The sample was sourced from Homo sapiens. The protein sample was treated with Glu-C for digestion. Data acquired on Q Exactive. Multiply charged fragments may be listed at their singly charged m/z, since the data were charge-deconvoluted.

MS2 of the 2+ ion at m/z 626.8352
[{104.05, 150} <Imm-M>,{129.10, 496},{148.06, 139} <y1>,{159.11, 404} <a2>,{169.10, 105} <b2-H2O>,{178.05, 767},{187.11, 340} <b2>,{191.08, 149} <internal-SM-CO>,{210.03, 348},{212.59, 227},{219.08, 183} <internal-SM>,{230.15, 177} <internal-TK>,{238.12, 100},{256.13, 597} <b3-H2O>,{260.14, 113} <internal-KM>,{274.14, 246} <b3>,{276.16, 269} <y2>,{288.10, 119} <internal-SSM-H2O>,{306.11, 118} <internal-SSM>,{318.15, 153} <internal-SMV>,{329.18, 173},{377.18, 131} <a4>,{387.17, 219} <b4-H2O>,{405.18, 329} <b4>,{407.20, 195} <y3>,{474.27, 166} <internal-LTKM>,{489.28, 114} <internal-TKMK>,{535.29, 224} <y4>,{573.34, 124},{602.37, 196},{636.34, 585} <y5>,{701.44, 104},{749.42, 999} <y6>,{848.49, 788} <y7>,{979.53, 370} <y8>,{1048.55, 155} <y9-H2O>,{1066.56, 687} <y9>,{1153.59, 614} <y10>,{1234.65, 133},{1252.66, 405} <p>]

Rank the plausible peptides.
VSSMVLTKMKE
Probability: 99%

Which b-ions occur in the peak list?
b2, b3 and b4.

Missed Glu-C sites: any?
Zero.

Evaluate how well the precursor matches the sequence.
The m/z calculates to 626.8356, so the error is -0.7 ppm.